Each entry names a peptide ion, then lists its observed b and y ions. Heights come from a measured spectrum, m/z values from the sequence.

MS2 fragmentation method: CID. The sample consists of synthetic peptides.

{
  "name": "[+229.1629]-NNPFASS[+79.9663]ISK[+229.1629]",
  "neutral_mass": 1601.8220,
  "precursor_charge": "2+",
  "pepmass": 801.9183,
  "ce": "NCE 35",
  "mz_array": [344.213, 376.276, 458.256, 463.308, 524.768, 555.309, 573.294, 576.392, 630.315, 702.377, 743.390, 773.414, 830.422, 860.446, 901.459, 1048.528, 1145.581, 1227.561, 1259.623],
  "intensity_array": [600, 1500, 1899, 700, 200, 100, 300, 1100, 300, 2199, 9999, 2600, 200, 400, 500, 300, 900, 200, 200],
  "assignment": ["b1", "y1", "b2", "y2", "y7²⁺", "b3", "y8²⁺", "y3", "y9²⁺", "b4", "y4", "b5", "y5", "b6", "y6", "y7", "y8", "b9", "y9"]
}

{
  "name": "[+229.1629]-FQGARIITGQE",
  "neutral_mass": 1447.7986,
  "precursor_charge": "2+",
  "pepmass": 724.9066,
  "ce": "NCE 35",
  "mz_array": [276.119, 377.239, 395.232, 434.188, 444.251, 451.774, 472.762, 505.297, 508.316, 536.791, 547.272, 558.840, 562.319, 587.351, 633.356, 651.380, 660.356, 789.457, 816.457, 887.495, 902.541, 944.516, 1015.625, 1072.575, 1116.673, 1173.694, 1301.753],
  "intensity_array": [100, 800, 1000, 100, 400, 400, 600, 1200, 700, 1000, 200, 1400, 600, 2199, 700, 9999, 6298, 400, 300, 300, 300, 1000, 600, 1200, 300, 200, 100],
  "assignment": ["y2", "b1", "b5²⁺", "y4", "y8²⁺", "b6²⁺", "y9²⁺", "b2", "b7²⁺", "y10²⁺", "y5", "b8²⁺", "b3", "b9²⁺", "b4", "b10²⁺", "y6", "b5", "y7", "y8", "b6", "y9", "b7", "y10", "b8", "b9", "b10"]
}

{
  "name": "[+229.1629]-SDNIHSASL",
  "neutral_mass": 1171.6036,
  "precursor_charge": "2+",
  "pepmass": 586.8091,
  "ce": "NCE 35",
  "mz_array": [219.134, 377.203, 398.711, 428.712, 432.229, 442.227, 477.746, 514.262, 521.262, 546.272, 627.346, 659.356, 741.389, 796.415, 883.447],
  "intensity_array": [513, 384, 6796, 897, 1025, 9999, 6537, 1794, 9359, 1025, 128, 6537, 384, 3462, 256],
  "assignment": ["y2", "y4", "b5²⁺", "y8²⁺", "b2", "b6²⁺", "b7²⁺", "y5", "b8²⁺", "b3", "y6", "b4", "y7", "b5", "b6"]
}

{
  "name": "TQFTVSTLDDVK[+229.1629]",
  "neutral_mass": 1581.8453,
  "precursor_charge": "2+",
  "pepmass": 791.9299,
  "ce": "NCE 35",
  "mz_array": [230.114, 376.276, 377.182, 460.269, 475.344, 478.230, 577.298, 590.371, 603.843, 664.330, 677.377, 705.398, 741.406, 765.378, 818.482, 878.462, 919.530, 993.489, 1006.562, 1105.630, 1108.516, 1206.678, 1207.584, 1353.746],
  "intensity_array": [600, 6000, 1800, 700, 1700, 600, 1600, 1899, 400, 600, 1899, 7597, 300, 1300, 3100, 1200, 2800, 700, 9999, 1300, 1400, 1400, 2900, 1000],
  "assignment": ["b2", "y1", "b3", "y6²⁺", "y2", "b4", "b5", "y3", "y9²⁺", "b6", "y10²⁺", "y4", "y11²⁺", "b7", "y5", "b8", "y6", "b9", "y7", "y8", "b10", "y9", "b11", "y10"]
}

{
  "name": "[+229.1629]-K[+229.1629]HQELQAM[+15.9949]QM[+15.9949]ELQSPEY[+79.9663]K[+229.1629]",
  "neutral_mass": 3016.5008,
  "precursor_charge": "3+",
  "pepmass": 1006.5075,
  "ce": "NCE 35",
  "mz_array": [376.276, 423.204, 426.776, 491.298, 530.749, 547.840, 587.428, 611.869, 619.305, 647.388, 720.905, 724.487, 725.330, 748.348, 784.935, 789.360, 845.401, 852.546, 858.452, 862.877, 898.396, 922.974, 932.433, 962.425, 979.516, 981.588, 1043.545, 1060.491, 1087.061, 1094.672, 1135.587, 1173.575, 1200.109, 1216.047, 1222.731, 1293.768, 1302.618, 1321.623, 1440.803, 1449.653, 1568.862, 1724.747],
  "intensity_array": [700, 100, 200, 600, 100, 600, 900, 1400, 700, 1000, 700, 300, 300, 400, 1200, 300, 4699, 500, 1200, 200, 300, 1300, 4699, 2199, 9999, 1100, 6498, 200, 1800, 100, 100, 1200, 500, 700, 900, 600, 300, 500, 200, 100, 200, 200],
  "assignment": ["y1", "y4²⁺", "b3²⁺", "b4²⁺", "y6²⁺", "b5²⁺", "b1", "b6²⁺", "y2", "b7²⁺", "b8²⁺", "b2", "y9²⁺", "y3", "b9²⁺", "y10²⁺", "y4", "b3", "b10²⁺", "y11²⁺", "y12²⁺", "b11²⁺", "y5", "y13²⁺", "b12²⁺", "b4", "b13²⁺", "y6", "b14²⁺", "b5", "b15²⁺", "y7", "b16²⁺", "y17²⁺", "b6", "b7", "y8", "b17²⁺", "b8", "y9", "b9", "y11"]
}

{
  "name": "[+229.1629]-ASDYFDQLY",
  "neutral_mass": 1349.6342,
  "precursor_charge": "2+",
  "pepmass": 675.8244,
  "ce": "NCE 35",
  "mz_array": [295.165, 666.330, 813.398, 928.425, 1056.484, 1169.568],
  "intensity_array": [1874, 3123, 3123, 1250, 9999, 625],
  "assignment": ["y2", "b4", "b5", "b6", "b7", "b8"]
}